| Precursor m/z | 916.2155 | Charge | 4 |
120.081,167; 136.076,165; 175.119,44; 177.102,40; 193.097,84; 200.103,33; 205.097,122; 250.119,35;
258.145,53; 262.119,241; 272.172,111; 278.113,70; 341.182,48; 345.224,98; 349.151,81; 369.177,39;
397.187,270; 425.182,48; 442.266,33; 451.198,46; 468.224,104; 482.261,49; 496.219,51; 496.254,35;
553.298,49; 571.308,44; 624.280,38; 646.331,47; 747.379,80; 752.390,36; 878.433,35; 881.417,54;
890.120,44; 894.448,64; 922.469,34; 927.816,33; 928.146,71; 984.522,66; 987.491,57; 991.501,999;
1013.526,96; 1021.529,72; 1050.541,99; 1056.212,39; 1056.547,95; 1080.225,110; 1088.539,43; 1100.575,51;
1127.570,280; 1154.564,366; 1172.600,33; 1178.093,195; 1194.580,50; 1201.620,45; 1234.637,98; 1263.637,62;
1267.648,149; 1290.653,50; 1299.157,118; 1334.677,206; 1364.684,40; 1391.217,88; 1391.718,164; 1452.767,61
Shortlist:
#1 FGGYAQSGLLAEITPDKAFQDK(cam)LYPFTWDAVR (fair)
#2 FGGYAQSGLLAEITPDK(cam)AFQDKLYPFTWDAVR (speculative)
Too few site-determining ions to place the modification firmly.
Taxon: Escherichia coli
Measured neutral mass: 3660.833 Da
Matched peaks for the first candidate:
ion	m/z
y(1)	175.12
y(3)	345.22
y(5)	646.33
y(6)	747.38
y(7)	894.45
y(8)	991.50
y(8)++	496.25
y(9)	1154.56
y(10)	1267.65
y(11)	1452.77
y(16)++	1021.53
y(18)++	1127.57
y(19)++	1178.09
y(20)++	1234.64
y(21)++	1299.16
y(22)++	1334.68
y(22)+++	890.12
y(23)++	1391.22
y(23)+++	927.82
y(25)+++	984.52
y(26)+++	1013.53
y(27)+++	1056.21
b(2)	205.10
b(3)	262.12
b(4)	425.18
b(5)	496.22
b(6)	624.28
b(9)	881.42
b(12)	1194.58
a(2)	177.10
a(4)	397.19
a(5)	468.22
internal-AQ	200.10
internal-SGL	258.15
internal-GGY	278.11
internal-PDK	341.18
internal-GGYA	349.15
Imm-F	120.08
Imm-Y	136.08
y(23)+++ isotope	928.15
y(27)+++ isotope	1056.55
y(23)++ isotope	1391.72

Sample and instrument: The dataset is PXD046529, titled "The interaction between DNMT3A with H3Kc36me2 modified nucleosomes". The sample material stems from Homo sapiens. Proteins were subjected to digestion with trypsin. Instrument used: Orbitrap Fusion Lumos.